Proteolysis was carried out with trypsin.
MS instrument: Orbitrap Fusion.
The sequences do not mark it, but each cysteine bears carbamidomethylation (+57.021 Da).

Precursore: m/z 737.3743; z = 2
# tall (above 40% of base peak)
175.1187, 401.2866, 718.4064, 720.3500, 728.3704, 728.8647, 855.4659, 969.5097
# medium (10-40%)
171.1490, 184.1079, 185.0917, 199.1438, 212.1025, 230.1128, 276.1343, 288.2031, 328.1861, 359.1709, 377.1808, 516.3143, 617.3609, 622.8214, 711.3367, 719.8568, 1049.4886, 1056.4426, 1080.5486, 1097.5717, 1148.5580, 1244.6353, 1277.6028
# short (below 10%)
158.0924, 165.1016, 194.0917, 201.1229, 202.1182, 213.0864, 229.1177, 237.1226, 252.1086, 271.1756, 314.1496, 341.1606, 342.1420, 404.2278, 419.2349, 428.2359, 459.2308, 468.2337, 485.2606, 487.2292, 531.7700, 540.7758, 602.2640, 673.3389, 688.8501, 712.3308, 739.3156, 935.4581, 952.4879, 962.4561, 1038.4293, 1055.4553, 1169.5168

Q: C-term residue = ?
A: Arginine (R)

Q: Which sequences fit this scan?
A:
  QTFQNHTTDLIR (secure, 99%)

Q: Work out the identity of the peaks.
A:
m/z 158.09: y1-NH3
m/z 175.12: y1
m/z 201.12: internal DL-CO
m/z 202.12: a2
m/z 212.10: b2-H2O
m/z 213.09: b2-NH3
m/z 229.12: internal DL
m/z 230.11: b2
m/z 252.11: internal NH
m/z 271.18: y2-NH3
m/z 276.13: internal FQ
m/z 288.20: y2
m/z 359.17: b3-H2O
m/z 377.18: b3
m/z 401.29: y3
m/z 419.23: y7-H2O^2
m/z 428.24: y7^2
m/z 485.26: y8^2
m/z 487.23: b4-H2O
m/z 516.31: y4
m/z 540.78: y9-NH3^2
m/z 617.36: y5
m/z 622.82: y10^2
m/z 673.34: y11^2
m/z 718.41: y6
m/z 728.37: precursor-H2O^2
m/z 728.86: precursor-NH3^2
m/z 739.32: b6-NH3
m/z 855.47: y7
m/z 952.49: y8-NH3
m/z 969.51: y8
m/z 1055.46: b9-H2O
m/z 1056.44: b9-NH3
m/z 1080.55: y9-NH3
m/z 1097.57: y9
m/z 1169.52: b10-NH3
m/z 1244.64: y10

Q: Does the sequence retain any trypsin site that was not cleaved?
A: No, none.

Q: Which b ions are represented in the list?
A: b2 and b3.

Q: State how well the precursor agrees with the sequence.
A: The theoretical value, m/z 737.3759, yields a relative error of -2.1 ppm.

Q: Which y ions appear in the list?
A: y1, y2, y3, y4, y5, y6, y7, y8, y9, y10 and y11.